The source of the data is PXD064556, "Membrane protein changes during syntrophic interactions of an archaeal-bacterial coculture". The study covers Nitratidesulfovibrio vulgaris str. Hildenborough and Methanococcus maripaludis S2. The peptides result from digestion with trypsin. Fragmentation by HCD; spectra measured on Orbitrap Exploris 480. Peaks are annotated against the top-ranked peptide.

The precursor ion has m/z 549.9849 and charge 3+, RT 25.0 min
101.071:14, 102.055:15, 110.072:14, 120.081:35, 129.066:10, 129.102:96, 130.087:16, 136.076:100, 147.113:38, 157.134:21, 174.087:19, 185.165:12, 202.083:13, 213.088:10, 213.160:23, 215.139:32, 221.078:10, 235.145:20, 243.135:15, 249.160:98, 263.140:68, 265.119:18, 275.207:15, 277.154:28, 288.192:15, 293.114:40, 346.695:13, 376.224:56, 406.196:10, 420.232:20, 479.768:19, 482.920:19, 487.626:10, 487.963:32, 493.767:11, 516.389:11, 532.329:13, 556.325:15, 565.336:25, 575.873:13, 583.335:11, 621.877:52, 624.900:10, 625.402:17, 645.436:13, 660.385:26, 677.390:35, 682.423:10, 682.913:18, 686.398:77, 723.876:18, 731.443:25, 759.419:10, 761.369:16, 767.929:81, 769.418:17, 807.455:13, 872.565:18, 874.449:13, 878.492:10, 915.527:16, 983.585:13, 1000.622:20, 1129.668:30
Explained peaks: 101.071 -> immonium Q | 102.055 -> immonium E | 129.102 -> y1-H2O | 130.087 -> y1-NH3 | 136.076 -> immonium Y | 147.113 -> y1 | 215.139 -> EI-CO internal | 243.135 -> EI internal | 249.160 -> a2 | 265.119 -> YE-CO internal | 275.207 -> y2 | 277.154 -> b2 | 293.114 -> YE internal | 406.196 -> b3 | 516.389 -> y4 | 556.325 -> y9-H2O++ | 565.336 -> y9++ | 621.877 -> y10++ | 645.436 -> y5 | 677.390 -> y11-H2O++ | 686.398 -> y11++ | 759.419 -> y12-NH3++ | 767.929 -> y12++ | 872.565 -> y7 | 983.585 -> y8-NH3 | 1000.622 -> y8 | 1129.668 -> y9
First choice: IYEIEQNLEKLKK - 0.99
Modifications: none; Precursor mass error: +5.2 ppm; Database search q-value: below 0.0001; Taxon: Methanococcus maripaludis; Precursor neutral mass: 1646.933 Da; Stretches of unproven order: N7-L8, K10-L11